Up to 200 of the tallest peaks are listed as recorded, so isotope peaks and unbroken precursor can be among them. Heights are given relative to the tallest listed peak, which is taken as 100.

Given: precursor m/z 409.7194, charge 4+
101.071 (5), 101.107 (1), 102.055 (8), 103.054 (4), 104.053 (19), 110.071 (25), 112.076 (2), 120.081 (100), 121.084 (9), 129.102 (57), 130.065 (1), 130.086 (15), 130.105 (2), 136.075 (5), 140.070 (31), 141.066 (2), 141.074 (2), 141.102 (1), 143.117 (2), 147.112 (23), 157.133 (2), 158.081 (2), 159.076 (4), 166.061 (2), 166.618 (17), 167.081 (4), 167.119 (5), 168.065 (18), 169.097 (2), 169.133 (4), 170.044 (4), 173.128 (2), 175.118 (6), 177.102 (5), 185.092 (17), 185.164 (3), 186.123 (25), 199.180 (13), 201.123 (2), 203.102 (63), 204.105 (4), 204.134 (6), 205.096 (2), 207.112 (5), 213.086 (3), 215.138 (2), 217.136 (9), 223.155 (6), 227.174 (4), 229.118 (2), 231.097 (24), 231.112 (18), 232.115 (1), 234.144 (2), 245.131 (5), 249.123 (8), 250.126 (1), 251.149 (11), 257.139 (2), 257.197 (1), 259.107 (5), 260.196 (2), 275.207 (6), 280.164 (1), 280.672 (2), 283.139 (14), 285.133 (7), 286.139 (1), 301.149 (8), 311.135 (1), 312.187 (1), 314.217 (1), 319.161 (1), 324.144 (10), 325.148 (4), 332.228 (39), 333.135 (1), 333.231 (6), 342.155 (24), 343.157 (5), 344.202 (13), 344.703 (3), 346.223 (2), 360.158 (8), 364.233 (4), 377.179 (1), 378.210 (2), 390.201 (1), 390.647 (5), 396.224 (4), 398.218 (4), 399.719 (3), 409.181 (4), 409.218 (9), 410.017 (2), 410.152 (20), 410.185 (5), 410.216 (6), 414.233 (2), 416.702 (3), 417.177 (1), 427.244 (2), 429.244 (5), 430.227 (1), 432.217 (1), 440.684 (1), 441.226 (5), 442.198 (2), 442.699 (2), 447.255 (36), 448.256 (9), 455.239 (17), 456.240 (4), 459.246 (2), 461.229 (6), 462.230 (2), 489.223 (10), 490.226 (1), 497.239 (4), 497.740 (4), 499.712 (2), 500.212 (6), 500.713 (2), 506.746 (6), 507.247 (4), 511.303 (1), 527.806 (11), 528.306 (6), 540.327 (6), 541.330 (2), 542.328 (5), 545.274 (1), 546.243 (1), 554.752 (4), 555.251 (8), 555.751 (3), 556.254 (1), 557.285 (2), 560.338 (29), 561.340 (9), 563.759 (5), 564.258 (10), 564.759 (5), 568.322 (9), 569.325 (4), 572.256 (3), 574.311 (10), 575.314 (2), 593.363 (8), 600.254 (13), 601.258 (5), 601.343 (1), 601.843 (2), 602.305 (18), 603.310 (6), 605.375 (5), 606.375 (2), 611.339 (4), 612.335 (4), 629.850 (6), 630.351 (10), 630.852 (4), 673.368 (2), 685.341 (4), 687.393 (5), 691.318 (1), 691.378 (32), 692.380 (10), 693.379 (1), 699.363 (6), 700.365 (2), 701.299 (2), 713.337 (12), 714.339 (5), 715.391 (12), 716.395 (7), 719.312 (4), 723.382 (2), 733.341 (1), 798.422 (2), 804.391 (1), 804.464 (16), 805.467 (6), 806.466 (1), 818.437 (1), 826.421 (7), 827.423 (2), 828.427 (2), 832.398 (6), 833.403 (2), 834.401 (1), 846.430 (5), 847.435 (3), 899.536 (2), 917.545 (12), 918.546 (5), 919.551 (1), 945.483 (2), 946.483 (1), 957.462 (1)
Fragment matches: {"147.112": "y1 +K", "275.207": "y2 +K", "332.228": "y3 +G", "166.618": "y3^2+", "447.255": "y4 +D", "560.338": "y5 +L", "280.672": "y5^2+", "691.378": "y6 +M", "804.464": "y7 +I", "917.545": "y8 +L", "527.806": "y9^2+ +H", "601.343": "y10^2+ +F", "629.850": "y11^2+ +G", "231.097": "b2 +TQ(deam)", "719.312": "b6", "360.158": "b6^2+", "832.398": "b7 +L", "416.702": "b7^2+", "945.483": "b8 +I", "129.102": "y1-H2O", "130.086": "y1-NH3", "257.197": "y2-H2O", "314.217": "y3-H2O", "429.244": "y4-H2O", "430.227": "y4-NH3", "542.328": "y5-H2O", "673.368": "y6-H2O", "899.536": "y8-H2O", "213.086": "b2-H2O", "417.177": "b4-H2O", "701.299": "b6-H2O", "203.102": "a2", "691.318": "a6", "177.102": "int(FG-CO)", "186.123": "int(GK)", "199.180": "int(LI-CO)", "201.123": "int(LD-CO)", "205.096": "int(FG)", "217.136": "int(IM-CO)", "223.155": "int(HL-CO)", "227.174": "int(LI)", "229.118": "int(LD)", "245.131": "int(IM)", "251.149": "int(HL)", "257.139": "int(FH-CO)", "285.133": "int(FH)", "286.139": "int(LDG)", "301.149": "int(DGK)", "342.155": "int(GFH)", "364.233": "int(HLI)", "398.218": "int(FHL)", "414.233": "int(LDGK)", "455.239": "int(GFHL)", "489.223": "int(FGFH)", "511.303": "int(FHLI)", "101.107": "imm. K", "104.053": "imm. M", "110.071": "imm. H", "120.081": "imm. F", "121.084": "imm. F isotope", "130.105": "y1-H2O isotope", "167.119": "y3^2+ isotope", "204.105": "a2 isotope", "333.231": "y3 isotope", "343.157": "int(GFH) isotope", "448.256": "y4 isotope", "456.240": "int(GFHL) isotope", "490.226": "int(FGFH) isotope", "528.306": "y9^2+ isotope", "561.340": "y5 isotope", "601.843": "y10^2+ isotope", "692.380": "y6 isotope", "693.379": "y6 2nd isotope", "805.467": "y7 isotope", "806.466": "y7 2nd isotope", "833.403": "b7 isotope", "834.401": "b7 2nd isotope", "918.546": "y8 isotope", "919.551": "y8 2nd isotope", "946.483": "b8 isotope"}
Top candidate: TQ(deam)FGFHLIMLDGKK [firm]
Molecular formula: C76H118N18O20S
Precursor error: -0.3 ppm
Bond coverage: 12 of 13
Neutral mass: 1634.848 Da

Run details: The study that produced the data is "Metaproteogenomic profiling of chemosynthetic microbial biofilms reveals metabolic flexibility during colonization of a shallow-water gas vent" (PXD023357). Experimental condition: organism: microbial mat metagenome (Epsilon- and Gammaproteobacteria); material: filamentous microbial biofilm; setting: shallow-water marine gas vent, about 3 m depth; extract: total protein, Laemmli buffer and urea, in-gel trypsin digest; method: label-free nanoLC-MS/MS, C18, Q Exactive HF, data-dependent acquisition. Digestion was done with trypsin.